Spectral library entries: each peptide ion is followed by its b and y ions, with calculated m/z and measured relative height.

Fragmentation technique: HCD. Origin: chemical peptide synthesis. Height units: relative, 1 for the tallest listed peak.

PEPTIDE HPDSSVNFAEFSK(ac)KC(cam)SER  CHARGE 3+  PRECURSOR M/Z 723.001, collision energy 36
1544.716  0.15 = y(12) | 1430.673  0.14 = y(11) | 1283.605  0.65 = y(10) | 1212.568  0.94 = y(9) | 1083.525  0.92 = y(8)
955.427  0.11 = b(9) | 936.457  1.00 = y(7) | 884.390  0.12 = b(8) | 849.425  0.31 = y(6) | 772.862  0.14 = y(12)^2
737.321  0.80 = b(7) | 715.840  0.10 = y(11)^2 | 679.319  0.81 = y(5) | 642.306  0.12 = y(10)^2 | 551.224  0.64 = y(4)
542.266  0.37 = y(8)^2 | 468.732  0.27 = y(7)^2 | 425.216  0.16 = y(6)^2 | 391.194  0.10 = y(3) | 304.162  0.13 = y(2)
235.119  0.70 = b(2) | 175.119  0.61 = y(1)

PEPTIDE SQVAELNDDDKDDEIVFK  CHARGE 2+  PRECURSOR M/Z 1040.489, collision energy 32
1864.881  0.02 = y(16) | 1786.798  0.03 = b(16) | 1765.813  0.07 = y(15) | 1694.776  0.06 = y(14) | 1687.729  0.02 = b(15)
1574.645  0.07 = b(14) | 1565.733  0.11 = y(13) | 1452.649  0.17 = y(12) | 1445.603  0.03 = b(13) | 1338.606  0.07 = y(11)
1330.576  0.02 = b(12) | 1223.579  0.05 = y(10) | 1108.552  0.06 = y(9) | 993.525  0.14 = y(8) | 932.944  0.10 = y(16)^2
883.410  0.13 = y(15)^2 | 865.430  0.06 = y(7) | 857.400  0.02 = b(8) | 847.891  0.04 = y(14)^2 | 787.826  0.06 = b(14)^2
783.370  0.06 = y(13)^2 | 750.403  0.07 = y(6) | 726.828  0.04 = y(12)^2 | 723.305  0.03 = b(13)^2 | 628.330  0.07 = b(6)
515.246  0.17 = b(5) | 506.334  0.08 = y(4) | 393.250  0.21 = y(3) | 386.203  0.19 = b(4) | 315.166  0.48 = b(3)
294.181  0.56 = y(2) | 216.098  1.00 = b(2) | 147.113  0.17 = y(1)

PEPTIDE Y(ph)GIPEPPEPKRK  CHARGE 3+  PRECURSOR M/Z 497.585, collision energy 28
851.510  0.14 = y(7) | 754.457  0.05 = y(6) | 624.359  0.01 = y(11)^2 | 595.848  0.02 = y(10)^2 | 539.306  0.55 = y(9)^2
528.362  0.03 = y(4) | 490.780  0.02 = y(8)^2 | 426.259  1.00 = y(7)^2 | 414.142  0.03 = b(3) | 377.732  0.04 = y(6)^2
301.058  0.09 = b(2)

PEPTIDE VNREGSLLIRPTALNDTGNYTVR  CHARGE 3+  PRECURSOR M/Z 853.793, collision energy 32
1421.702  0.14 = y(13) | 1031.058  0.14 = y(19)^2 | 875.484  1.00 = b(16)^2 | 810.410  0.57 = y(7) | 569.838  0.29 = b(10)^2
175.119  0.29 = y(1)

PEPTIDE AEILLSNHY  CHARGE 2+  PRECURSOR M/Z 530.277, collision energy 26
988.510  0.01 = y(8) | 859.467  0.53 = y(7) | 746.383  0.92 = y(6) | 633.299  1.00 = y(5) | 540.339  0.06 = b(5)
520.215  0.57 = y(4) | 433.183  0.08 = y(3) | 430.237  0.16 = y(7)^2 | 427.255  0.27 = b(4) | 373.695  0.02 = y(6)^2
319.140  0.10 = y(2) | 314.171  0.62 = b(3) | 201.087  0.73 = b(2) | 182.081  0.02 = y(1)

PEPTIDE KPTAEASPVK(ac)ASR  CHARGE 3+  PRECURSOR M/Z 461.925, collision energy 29
881.473  0.08 = b(9) | 786.447  0.03 = y(7) | 699.415  0.48 = y(6) | 685.352  0.60 = b(7) | 602.362  0.31 = y(5)
598.320  0.32 = b(6) | 527.282  0.13 = b(5) | 503.294  1.00 = y(4) | 398.240  0.03 = b(4) | 393.727  0.05 = y(7)^2
391.706  0.06 = b(8)^2 | 350.211  0.75 = y(6)^2 | 343.179  0.05 = b(7)^2 | 333.188  0.40 = y(3) | 301.685  0.02 = y(5)^2
299.663  0.01 = b(6)^2 | 262.151  0.08 = y(2) | 252.150  0.09 = y(4)^2 | 226.155  0.05 = b(2) | 175.119  0.09 = y(1)

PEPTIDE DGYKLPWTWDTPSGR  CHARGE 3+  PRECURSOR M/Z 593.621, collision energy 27
1262.584  0.04 = b(10) | 961.478  0.52 = b(8) | 919.427  0.14 = y(8) | 860.430  0.31 = b(7) | 832.415  0.16 = y(14)^2
818.379  0.53 = y(7) | 682.320  0.03 = b(11)^2 | 674.351  0.36 = b(6) | 632.300  1.00 = y(6) | 601.783  0.03 = y(10)^2
577.298  0.30 = b(5) | 517.273  0.67 = y(5) | 481.243  0.10 = b(8)^2 | 464.214  0.07 = b(4) | 460.217  0.04 = y(8)^2
416.225  0.81 = y(4) | 409.693  0.08 = y(7)^2 | 336.119  0.04 = b(3) | 319.172  0.03 = y(3) | 259.140  0.09 = y(5)^2
232.140  0.02 = y(2) | 208.616  0.12 = y(4)^2 | 175.119  0.02 = y(1) | 173.056  0.03 = b(2)

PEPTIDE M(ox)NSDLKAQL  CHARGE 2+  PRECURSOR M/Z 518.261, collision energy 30
904.419  0.24 = b(8) | 888.479  0.25 = y(8) | 776.361  0.24 = b(7) | 774.436  0.79 = y(7) | 687.404  0.42 = y(6)
577.229  0.31 = b(5) | 572.377  0.41 = y(5) | 464.145  0.32 = b(4) | 459.293  0.46 = y(4) | 452.713  0.22 = b(8)^2
388.684  0.09 = b(7)^2 | 349.118  0.19 = b(3) | 331.198  0.11 = y(3) | 262.086  1.00 = b(2) | 260.160  0.18 = y(2)
132.102  0.64 = y(1)

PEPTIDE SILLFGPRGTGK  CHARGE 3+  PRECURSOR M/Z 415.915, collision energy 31
932.531  0.13 = y(9) | 819.447  1.00 = y(8) | 672.379  0.50 = y(7) | 615.357  0.12 = y(6) | 523.311  0.35 = y(10)^2
466.769  0.38 = y(9)^2 | 410.227  0.62 = y(8)^2 | 362.203  0.02 = y(4) | 336.693  0.12 = y(7)^2 | 314.207  0.05 = b(3)
308.182  0.04 = y(6)^2 | 305.182  0.01 = y(3) | 204.134  0.04 = y(2) | 201.123  0.30 = b(2) | 147.113  0.07 = y(1)

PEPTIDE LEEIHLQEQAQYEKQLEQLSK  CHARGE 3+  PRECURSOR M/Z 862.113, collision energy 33
1721.870  0.05 = y(14) | 1611.765  0.14 = b(13) | 1592.828  0.03 = y(13) | 1482.722  0.05 = b(12) | 1464.769  0.08 = y(12)
1393.732  0.10 = y(11) | 1319.659  0.18 = b(11) | 1265.674  0.28 = y(10) | 1191.600  0.25 = b(10) | 1171.603  0.06 = y(19)^2
1120.563  0.28 = b(9) | 1119.556  0.08 = b(18)^2 | 1102.610  0.23 = y(9) | 1055.526  0.08 = b(17)^2 | 1050.540  0.33 = y(17)^2
992.505  0.26 = b(8) | 991.005  0.07 = b(16)^2 | 982.010  0.28 = y(16)^2 | 973.568  0.35 = y(8) | 934.463  0.17 = b(15)^2
925.468  0.25 = y(15)^2 | 863.462  0.24 = b(7) | 861.439  0.20 = y(14)^2 | 845.473  0.30 = y(7) | 796.918  0.06 = y(13)^2
735.404  0.37 = b(6) | 732.888  0.05 = y(12)^2 | 717.414  0.37 = y(6) | 697.370  0.06 = y(11)^2 | 633.340  0.13 = y(10)^2
622.320  0.53 = b(5) | 604.330  0.25 = y(5) | 596.304  0.12 = b(10)^2 | 560.785  0.10 = b(9)^2 | 496.756  0.05 = b(8)^2
487.287  0.08 = y(8)^2 | 485.261  0.07 = b(4) | 475.287  0.25 = y(4) | 372.177  0.85 = b(3) | 347.229  0.29 = y(3)
243.134  1.00 = b(2) | 234.145  0.72 = y(2) | 147.113  0.30 = y(1)

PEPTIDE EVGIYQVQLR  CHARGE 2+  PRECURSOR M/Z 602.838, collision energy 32
976.557  0.60 = y(8) | 919.536  0.06 = y(7) | 806.452  1.00 = y(6) | 789.414  0.05 = b(7) | 643.389  0.33 = y(5)
515.330  0.21 = y(4) | 416.262  0.12 = y(3) | 403.730  0.03 = y(6)^2 | 399.224  0.04 = b(4) | 288.203  0.06 = y(2)
286.140  0.14 = b(3) | 229.118  0.06 = b(2) | 175.119  0.09 = y(1)

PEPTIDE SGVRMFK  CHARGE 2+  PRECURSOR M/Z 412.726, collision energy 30
737.413  0.40 = y(6) | 680.391  0.27 = y(5) | 678.339  1.00 = b(6) | 581.323  0.27 = y(4) | 531.271  0.68 = b(5)
425.222  0.03 = y(3) | 400.230  0.55 = b(4) | 369.210  0.39 = y(6)^2 | 340.699  0.08 = y(5)^2 | 294.181  0.20 = y(2)
266.139  0.02 = b(5)^2 | 244.129  0.03 = b(3) | 200.619  0.06 = b(4)^2 | 147.113  0.72 = y(1) | 145.061  0.17 = b(2)

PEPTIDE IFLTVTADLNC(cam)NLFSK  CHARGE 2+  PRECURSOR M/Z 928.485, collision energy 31
1595.810  0.06 = y(14) | 1482.726  0.16 = y(13) | 1381.678  0.23 = y(12) | 1282.610  0.79 = y(11) | 1181.562  0.35 = y(10)
1110.525  0.38 = y(9) | 995.498  0.28 = y(8) | 882.414  0.32 = y(7) | 768.371  0.15 = y(6) | 608.340  0.14 = y(5)
574.360  0.02 = b(5) | 494.297  0.10 = y(4) | 475.292  0.17 = b(4) | 381.213  0.22 = y(3) | 374.244  0.20 = b(3)
261.160  1.00 = b(2) | 234.145  0.15 = y(2) | 147.113  0.07 = y(1)